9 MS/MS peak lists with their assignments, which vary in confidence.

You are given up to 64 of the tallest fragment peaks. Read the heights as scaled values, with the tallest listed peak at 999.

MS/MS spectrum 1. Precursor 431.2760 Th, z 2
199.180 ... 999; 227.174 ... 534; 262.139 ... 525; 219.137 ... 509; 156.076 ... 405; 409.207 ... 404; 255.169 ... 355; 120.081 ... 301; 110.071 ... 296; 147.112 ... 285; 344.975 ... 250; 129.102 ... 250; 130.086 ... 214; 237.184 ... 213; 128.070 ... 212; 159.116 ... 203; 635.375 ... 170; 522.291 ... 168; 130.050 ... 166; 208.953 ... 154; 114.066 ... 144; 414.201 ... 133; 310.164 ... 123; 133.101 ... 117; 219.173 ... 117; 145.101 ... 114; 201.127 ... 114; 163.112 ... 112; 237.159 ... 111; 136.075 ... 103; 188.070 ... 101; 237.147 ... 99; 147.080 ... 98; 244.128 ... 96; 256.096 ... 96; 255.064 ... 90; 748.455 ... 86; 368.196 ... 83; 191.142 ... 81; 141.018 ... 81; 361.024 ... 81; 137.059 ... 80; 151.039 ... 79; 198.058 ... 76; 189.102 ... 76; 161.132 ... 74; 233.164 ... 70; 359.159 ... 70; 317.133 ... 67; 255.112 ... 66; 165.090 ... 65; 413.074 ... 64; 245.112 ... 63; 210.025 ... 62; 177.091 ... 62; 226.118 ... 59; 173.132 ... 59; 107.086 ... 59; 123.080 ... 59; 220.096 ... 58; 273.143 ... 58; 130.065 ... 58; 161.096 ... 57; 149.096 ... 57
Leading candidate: ILLLFDK [99%]
Fragment ions:
147.112: y1 +K
262.139: y2 +D
409.207: y3 +F
522.291: y4 +L
635.375: y5 +L
748.455: y6 +L
227.174: b2 +IL
129.102: y1-18
130.086: y1-17
244.128: y2-18
245.112: y2-17
199.180: a2
120.081: F immonium

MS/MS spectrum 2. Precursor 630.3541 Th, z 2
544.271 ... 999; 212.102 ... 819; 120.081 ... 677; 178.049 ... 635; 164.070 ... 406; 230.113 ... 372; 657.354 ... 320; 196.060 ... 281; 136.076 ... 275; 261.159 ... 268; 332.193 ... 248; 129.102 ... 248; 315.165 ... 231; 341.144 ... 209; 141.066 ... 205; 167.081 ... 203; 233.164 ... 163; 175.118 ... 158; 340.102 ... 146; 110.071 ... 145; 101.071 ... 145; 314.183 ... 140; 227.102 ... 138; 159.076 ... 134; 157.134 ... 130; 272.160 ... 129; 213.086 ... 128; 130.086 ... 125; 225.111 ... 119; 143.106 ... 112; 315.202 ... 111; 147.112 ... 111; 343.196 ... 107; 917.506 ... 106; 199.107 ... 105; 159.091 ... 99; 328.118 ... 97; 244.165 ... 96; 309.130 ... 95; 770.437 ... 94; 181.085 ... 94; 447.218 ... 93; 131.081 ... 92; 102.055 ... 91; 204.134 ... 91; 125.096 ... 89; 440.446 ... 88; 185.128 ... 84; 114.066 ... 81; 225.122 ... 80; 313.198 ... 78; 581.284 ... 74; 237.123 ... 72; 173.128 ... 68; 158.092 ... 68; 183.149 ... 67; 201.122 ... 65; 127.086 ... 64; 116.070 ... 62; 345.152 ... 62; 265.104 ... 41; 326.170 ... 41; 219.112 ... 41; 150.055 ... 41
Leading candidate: ASALFILPDQGK [99%]
Fragment ions:
147.112: y1 +K
204.134: y2 +G
332.193: y3 +Q
447.218: y4 +D
544.271: y5 +P
657.354: y6 +L
770.437: y7 +I
917.506: y8 +F
159.076: b2 +AS
230.113: b3 +A
343.196: b4 +L
129.102: y1-18
130.086: y1-17
314.183: y3-18
315.165: y3-17
141.066: b2-18
212.102: b3-18
131.081: a2
315.202: a4
157.134: internal AL-28
185.128: internal AL
213.086: internal PD
233.164: internal LF-28
261.159: internal LF
272.160: internal SAL
326.170: internal LPD
341.144: internal PDQ
101.071: Q immonium
120.081: F immonium

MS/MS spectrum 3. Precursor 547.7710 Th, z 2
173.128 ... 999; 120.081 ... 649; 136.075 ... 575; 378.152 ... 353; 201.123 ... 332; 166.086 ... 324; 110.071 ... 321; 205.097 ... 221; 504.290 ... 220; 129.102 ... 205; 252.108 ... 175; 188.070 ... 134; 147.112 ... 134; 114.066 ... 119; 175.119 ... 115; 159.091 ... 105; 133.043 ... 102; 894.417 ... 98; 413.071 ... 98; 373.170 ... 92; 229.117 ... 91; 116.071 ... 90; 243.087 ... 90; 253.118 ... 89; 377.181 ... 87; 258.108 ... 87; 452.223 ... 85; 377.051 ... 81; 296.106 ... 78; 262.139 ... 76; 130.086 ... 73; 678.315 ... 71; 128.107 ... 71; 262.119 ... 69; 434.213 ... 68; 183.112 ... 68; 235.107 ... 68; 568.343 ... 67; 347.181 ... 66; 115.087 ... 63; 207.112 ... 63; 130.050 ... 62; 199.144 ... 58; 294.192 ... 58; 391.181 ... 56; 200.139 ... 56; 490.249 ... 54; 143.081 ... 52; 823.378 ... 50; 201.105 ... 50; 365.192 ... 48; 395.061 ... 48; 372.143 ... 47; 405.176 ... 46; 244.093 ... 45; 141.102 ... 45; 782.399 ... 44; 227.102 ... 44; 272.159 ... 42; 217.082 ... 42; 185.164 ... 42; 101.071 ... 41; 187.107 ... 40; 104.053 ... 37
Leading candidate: SIAADFVEDK [99%]
Fragment ions:
147.112: y1 +K
262.139: y2 +D
391.181: y3 +E
490.249: y4 +V
823.378: y7 +ADF
894.417: y8 +A
201.123: b2 +SI
272.159: b3 +A
129.102: y1-18
130.086: y1-17
373.170: y3-18
183.112: b2-18
173.128: a2
258.108: internal AAD
405.176: internal AADF
120.081: F immonium

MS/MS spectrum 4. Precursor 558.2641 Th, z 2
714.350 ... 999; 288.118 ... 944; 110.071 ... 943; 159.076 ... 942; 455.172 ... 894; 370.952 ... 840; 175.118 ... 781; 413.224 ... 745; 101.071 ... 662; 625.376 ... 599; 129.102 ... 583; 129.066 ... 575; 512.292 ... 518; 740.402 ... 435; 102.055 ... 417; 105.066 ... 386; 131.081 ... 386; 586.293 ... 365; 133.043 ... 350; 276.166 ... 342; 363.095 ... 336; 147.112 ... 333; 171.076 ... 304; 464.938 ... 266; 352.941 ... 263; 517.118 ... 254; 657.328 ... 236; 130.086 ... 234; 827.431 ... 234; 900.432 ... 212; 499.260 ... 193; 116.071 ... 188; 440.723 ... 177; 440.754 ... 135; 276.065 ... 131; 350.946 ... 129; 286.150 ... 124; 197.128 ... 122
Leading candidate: GASC[Carbamidomethyl]DLVHTR [99%]
Fragment ions:
175.118: y1 +R
276.166: y2 +T
413.224: y3 +H
512.292: y4 +V
625.376: y5 +L
740.402: y6 +D
900.432: y7 +C[Carbamidomethyl]
129.066: b2 +GA
101.071: a2
363.095: internal SC[Carbamidomethyl]D
110.071: H immonium
133.043: C(cam) immonium

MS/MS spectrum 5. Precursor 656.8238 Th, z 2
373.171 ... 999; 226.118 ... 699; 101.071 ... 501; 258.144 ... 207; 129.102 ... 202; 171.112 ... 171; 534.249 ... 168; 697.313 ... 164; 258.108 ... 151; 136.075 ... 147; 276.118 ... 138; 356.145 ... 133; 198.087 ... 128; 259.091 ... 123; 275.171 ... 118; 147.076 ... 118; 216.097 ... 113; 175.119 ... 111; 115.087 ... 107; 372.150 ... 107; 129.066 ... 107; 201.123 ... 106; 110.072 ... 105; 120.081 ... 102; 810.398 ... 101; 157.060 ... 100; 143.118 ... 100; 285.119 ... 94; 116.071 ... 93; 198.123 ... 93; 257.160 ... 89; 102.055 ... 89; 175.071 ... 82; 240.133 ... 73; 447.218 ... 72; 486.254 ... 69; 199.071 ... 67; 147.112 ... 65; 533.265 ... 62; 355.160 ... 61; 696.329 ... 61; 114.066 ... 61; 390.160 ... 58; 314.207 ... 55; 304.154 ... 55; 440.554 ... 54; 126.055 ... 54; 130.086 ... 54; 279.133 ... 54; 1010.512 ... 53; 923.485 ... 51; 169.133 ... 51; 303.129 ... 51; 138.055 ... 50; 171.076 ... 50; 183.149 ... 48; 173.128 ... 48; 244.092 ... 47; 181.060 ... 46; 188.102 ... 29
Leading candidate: SSQSLLYSE[Carbamidomethyl]NK [75%] / something unlisted [25%]
Fragment ions:
147.112: y1 +K
447.218: y3 +E[Carbamidomethyl]N
534.249: y4 +S
697.313: y5 +Y
810.398: y6 +L
923.485: y7 +L
1010.512: y8 +S
175.071: b2 +SS
303.129: b3 +Q
390.160: b4 +S
129.102: y1-18
130.086: y1-17
157.060: b2-18
285.119: b3-18
372.150: b4-18
147.076: a2
314.207: internal SLL
101.071: Q immonium
136.075: Y immonium

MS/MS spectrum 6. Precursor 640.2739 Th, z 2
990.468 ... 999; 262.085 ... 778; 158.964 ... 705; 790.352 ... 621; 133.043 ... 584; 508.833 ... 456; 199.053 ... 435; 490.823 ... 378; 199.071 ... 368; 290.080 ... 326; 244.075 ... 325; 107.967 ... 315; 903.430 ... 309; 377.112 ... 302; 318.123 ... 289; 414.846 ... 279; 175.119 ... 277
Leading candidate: C[Carbamidomethyl]ESLD[Dehydrated]STGLC[Carbamidomethyl]R [30%] / C[Carbamidomethyl]ESLDST[Dehydrated]GLC[Carbamidomethyl]R [5%] / something unlisted [65%]
Fragment ions under the best match:
175.119: y1 +R
790.352: y7
903.430: y8 +L
990.468: y9 +S
290.080: b2 +C[Carbamidomethyl]E
377.112: b3 +S
318.123: y2-17
133.043: a1
262.085: a2

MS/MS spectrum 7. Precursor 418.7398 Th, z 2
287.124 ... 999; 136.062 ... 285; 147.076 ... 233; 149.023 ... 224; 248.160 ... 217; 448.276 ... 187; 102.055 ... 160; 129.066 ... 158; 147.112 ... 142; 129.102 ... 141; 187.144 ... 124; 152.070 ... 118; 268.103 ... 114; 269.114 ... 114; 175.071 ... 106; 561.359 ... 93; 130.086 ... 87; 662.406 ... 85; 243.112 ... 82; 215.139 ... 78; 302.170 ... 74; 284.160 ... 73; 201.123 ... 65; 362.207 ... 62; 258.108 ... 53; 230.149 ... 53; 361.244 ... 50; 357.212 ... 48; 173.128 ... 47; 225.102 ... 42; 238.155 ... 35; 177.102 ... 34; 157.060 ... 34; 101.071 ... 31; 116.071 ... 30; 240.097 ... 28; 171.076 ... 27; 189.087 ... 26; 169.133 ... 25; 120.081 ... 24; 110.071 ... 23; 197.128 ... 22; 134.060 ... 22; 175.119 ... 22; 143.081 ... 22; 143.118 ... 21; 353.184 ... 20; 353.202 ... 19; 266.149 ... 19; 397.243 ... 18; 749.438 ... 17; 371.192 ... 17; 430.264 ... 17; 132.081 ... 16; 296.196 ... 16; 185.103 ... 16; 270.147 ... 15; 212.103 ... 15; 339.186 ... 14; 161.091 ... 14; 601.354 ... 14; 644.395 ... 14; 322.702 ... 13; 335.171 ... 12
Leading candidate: SSTLSLTK [99%]
Fragment ions:
147.112: y1 +K
248.160: y2 +T
361.244: y3 +L
448.276: y4 +S
561.359: y5 +L
662.406: y6 +T
749.438: y7 +S
175.071: b2 +SS
129.102: y1-18
130.086: y1-17
230.149: y2-18
430.264: y4-18
644.395: y6-18
322.702: y6-18^2
157.060: b2-18
258.108: b3-18
371.192: b4-18
147.076: a2
284.160: internal STL-18
302.170: internal STL

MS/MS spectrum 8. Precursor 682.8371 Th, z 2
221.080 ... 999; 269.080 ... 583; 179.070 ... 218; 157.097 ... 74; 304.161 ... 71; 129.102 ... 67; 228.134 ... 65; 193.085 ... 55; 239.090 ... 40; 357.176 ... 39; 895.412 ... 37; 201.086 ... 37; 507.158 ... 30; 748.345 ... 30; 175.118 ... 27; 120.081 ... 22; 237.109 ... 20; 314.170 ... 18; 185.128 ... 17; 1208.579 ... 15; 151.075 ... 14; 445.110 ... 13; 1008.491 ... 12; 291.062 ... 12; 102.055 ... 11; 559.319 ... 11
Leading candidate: [Carbamyl]-IAELFSELDER [90%]
Fragment ions:
175.118: y1 +R
304.161: y2 +E
748.345: y6
895.412: y7 +F
1008.491: y8 +L
1208.579: y10 +AE
157.097: b1 +[Carbamyl]-I
228.134: b2 +A
357.176: b3 +E
129.102: a1
102.055: E immonium
120.081: F immonium

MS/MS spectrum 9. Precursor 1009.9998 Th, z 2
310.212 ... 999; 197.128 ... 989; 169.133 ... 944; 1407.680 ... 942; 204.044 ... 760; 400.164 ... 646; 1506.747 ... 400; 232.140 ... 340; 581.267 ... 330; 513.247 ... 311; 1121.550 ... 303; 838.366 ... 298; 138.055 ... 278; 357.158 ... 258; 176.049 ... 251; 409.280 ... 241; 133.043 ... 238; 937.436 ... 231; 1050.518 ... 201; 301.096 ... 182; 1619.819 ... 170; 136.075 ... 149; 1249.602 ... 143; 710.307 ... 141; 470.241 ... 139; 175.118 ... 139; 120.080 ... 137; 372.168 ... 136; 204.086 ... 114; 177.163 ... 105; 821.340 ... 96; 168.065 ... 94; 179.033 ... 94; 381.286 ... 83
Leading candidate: [Carbamyl]-C[Carbamidomethyl]PVLVGTQALVQEGYEGR [90%]
Fragment ions:
175.118: y1 +R
232.140: y2 +G
581.267: y5 +GYE
710.307: y6 +E
838.366: y7 +Q
937.436: y8 +V
1050.518: y9 +L
1121.550: y10 +A
1249.602: y11 +Q
1407.680: y13 +GT
1506.747: y14 +V
1619.819: y15 +L
204.044: b1 +[Carbamyl]-C[Carbamidomethyl]
301.096: b2 +P
400.164: b3 +V
513.247: b4 +L
821.340: y7-17
176.049: a1
372.168: a3
169.133: internal PV-28
197.128: internal PV
310.212: internal PVL
409.280: internal PVLV
133.043: C(cam) immonium
136.075: Y immonium

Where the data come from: Sample origin: Rattus norvegicus. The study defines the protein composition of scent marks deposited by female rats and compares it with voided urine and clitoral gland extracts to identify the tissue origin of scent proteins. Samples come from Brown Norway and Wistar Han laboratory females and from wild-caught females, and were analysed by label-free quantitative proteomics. Digestion: trypsin.